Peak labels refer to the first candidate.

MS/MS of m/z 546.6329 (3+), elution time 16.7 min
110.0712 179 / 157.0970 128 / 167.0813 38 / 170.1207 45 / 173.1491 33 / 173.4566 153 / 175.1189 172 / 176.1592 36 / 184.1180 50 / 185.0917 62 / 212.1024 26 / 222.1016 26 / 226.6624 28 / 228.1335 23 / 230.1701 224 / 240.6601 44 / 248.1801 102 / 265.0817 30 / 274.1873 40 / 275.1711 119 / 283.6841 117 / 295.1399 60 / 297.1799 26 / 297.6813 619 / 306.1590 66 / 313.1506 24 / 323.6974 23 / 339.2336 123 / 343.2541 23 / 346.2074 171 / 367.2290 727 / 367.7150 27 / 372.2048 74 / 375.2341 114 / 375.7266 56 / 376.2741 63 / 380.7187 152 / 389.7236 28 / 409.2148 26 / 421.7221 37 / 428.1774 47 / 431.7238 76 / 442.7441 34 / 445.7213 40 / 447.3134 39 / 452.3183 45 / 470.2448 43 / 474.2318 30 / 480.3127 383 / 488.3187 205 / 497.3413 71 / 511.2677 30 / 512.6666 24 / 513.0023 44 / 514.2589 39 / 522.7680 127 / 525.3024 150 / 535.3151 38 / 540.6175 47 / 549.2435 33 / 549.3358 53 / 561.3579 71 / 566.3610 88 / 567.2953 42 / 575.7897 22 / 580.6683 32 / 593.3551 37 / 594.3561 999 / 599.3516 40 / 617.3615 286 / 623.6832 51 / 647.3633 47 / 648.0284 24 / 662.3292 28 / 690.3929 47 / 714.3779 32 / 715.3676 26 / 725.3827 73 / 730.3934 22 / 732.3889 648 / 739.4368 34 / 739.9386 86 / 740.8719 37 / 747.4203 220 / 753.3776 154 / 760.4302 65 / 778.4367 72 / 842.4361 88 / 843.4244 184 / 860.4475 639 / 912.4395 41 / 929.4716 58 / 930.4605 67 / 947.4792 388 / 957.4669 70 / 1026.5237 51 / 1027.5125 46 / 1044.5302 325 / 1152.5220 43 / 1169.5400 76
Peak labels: y1 at 175.1189 | y2 at 274.1873 | y3 at 375.2341 | y4 at 488.3187 | y5 at 617.3615 | y6 at 732.3889 | y7 at 860.4475 | y8 at 947.4792 | y9 at 1044.5302 | y9^2 at 522.7680 | b1 at 367.2290 | b1^2 at 184.1180 | b2 at 480.3127 | b2^2 at 240.6601 | b3 at 594.3561 | b3^2 at 297.6813 | b4^2 at 346.2074 | b5 at 778.4367 | b5^2 at 389.7236 | b7^2 at 511.2677 | b8^2 at 575.7897 | y5-18 at 599.3516 | y6-18 at 714.3779 | y6-17 at 715.3676 | y7-18 at 842.4361 | y7-17 at 843.4244 | y7-18^2 at 421.7221 | y8-18 at 929.4716 | y8-17 at 930.4605 | y9-18 at 1026.5237 | y9-17 at 1027.5125 | y9-17^2 at 514.2589 | b5-18 at 760.4302 | b5-18^2 at 380.7187 | a1 at 339.2336 | a2 at 452.3183 | a3 at 566.3610 | int PS-28 at 157.0970 | int PS-18 at 167.0813 | int PS at 185.0917 | int NP at 212.1024 | int IN at 228.1335 | int PSQ-18 at 295.1399 | int PSQ at 313.1506 | int PSQD at 428.1774 | imm(H) at 110.0712 | whole tag at 230.1701
Call: (tmt)-HINPSQDELTVR
Confidence in the match: very high
Alternative assignments: nothing close
Monoisotopic mass: 1636.8736 Da | Intensity explained: 73% | Species: Homo sapiens | Observed mass: 1636.877 Da | Stretches of unproven order: none

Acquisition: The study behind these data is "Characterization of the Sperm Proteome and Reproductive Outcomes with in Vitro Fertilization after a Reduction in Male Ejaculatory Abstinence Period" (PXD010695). The sample was sourced from Homo sapiens. Sample conditions: material: sperm from semen; clinical group: normal. The protease here was trypsin. Fragment spectra were generated by HCD and measured on Orbitrap Fusion.